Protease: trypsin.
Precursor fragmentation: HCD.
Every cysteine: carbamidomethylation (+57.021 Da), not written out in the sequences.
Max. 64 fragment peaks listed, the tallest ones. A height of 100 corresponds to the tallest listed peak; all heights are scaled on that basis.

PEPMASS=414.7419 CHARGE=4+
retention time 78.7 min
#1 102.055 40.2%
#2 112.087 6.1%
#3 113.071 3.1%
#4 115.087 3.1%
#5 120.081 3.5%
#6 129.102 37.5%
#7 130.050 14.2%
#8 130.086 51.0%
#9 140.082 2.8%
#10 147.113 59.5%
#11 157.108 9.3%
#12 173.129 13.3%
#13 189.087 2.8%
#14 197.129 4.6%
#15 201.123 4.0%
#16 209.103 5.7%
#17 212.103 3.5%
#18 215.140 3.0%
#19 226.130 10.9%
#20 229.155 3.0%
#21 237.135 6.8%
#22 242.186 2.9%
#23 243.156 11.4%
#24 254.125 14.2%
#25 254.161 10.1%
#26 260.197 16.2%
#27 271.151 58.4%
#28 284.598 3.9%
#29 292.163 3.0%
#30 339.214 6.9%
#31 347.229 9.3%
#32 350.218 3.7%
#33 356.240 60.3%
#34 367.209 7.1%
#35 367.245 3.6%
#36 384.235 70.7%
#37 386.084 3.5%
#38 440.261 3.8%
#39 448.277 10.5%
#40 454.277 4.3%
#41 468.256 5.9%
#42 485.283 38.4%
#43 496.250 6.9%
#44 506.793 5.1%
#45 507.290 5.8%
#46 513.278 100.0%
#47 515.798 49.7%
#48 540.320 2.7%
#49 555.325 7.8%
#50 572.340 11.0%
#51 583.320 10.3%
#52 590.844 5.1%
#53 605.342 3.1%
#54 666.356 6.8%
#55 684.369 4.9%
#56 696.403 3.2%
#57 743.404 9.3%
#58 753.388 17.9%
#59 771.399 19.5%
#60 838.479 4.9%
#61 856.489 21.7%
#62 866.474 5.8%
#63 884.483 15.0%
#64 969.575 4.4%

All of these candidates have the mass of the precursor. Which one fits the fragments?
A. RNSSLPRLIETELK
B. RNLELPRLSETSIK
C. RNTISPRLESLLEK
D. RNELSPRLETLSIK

Candidate B: RNLELPRLSETSIK.

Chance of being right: 99%
Explained peaks:
102.055 E immonium
112.087 R-NH3 immonium
129.102 y1-H2O
130.086 y1-NH3
147.113 y1
173.129 LS-CO internal
189.087 TS internal
201.123 LS internal
242.186 y2-H2O
243.156 a2
254.125 b2-NH3
254.161 PR internal
260.197 y2
271.151 b2
347.229 y3
356.240 a3
367.209 b3-NH3
367.245 LPR internal
384.235 b3
440.261 b7++
448.277 y4
454.277 PRLS internal
485.283 a4
496.250 b4-NH3
506.793 y9-H2O++
507.290 y9-NH3++
513.278 b4
515.798 y9++
540.320 b9++
572.340 y10++
583.320 PRLSE internal
684.369 PRLSET internal